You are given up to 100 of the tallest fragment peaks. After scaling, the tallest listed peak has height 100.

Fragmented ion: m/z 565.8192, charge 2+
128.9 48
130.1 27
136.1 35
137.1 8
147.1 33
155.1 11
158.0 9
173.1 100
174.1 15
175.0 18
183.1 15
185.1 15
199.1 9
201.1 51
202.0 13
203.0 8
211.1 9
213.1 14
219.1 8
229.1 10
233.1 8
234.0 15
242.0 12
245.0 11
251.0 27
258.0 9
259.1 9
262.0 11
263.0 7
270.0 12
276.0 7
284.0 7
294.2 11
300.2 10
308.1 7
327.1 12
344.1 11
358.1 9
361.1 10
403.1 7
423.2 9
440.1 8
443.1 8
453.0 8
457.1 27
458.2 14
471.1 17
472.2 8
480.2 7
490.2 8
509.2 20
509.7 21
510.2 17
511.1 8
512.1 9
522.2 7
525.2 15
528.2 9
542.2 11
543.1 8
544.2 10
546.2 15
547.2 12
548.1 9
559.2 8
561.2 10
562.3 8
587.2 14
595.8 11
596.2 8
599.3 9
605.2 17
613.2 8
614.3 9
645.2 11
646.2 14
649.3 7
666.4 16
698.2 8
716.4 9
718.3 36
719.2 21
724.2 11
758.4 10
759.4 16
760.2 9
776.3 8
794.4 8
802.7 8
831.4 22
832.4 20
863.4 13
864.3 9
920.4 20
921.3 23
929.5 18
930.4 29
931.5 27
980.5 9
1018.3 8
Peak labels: 173.1 [a2] | 201.1 [b2] | 128.9 [y1-H2O] | 718.3 [y6] | 147.1 [y1] | 930.4 [y8] | 831.4 [y7] | 719.2 [y6 isotope] | 605.2 [y5] | 183.1 [b2-H2O] | 587.2 [y5-H2O] | 245.0 [y2-NH3] | 262.0 [y2] | 344.1 [y3-NH3] | 300.2 [b3] | 361.1 [y3] | 613.2 [a6] | 490.2 [y4] | 522.2 [y9++]
Best match: SIVLIDEVDK [99%]
Monoisotopic mass: 1129.6231 Da | Precursor error: +0.7 ppm | Backbone bonds with an ion: 9 of 9 | Species: Trichodesmium erythraeum | Residues the ladder does not order: none

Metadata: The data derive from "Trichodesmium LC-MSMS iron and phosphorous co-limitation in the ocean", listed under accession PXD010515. The sample originates from Trichodesmium erythraeum IMS101. The enzyme used for digestion was trypsin. The instrument in this experiment was Orbitrap Fusion. Fragment masses are of low resolution, good to about 0.5 m/z.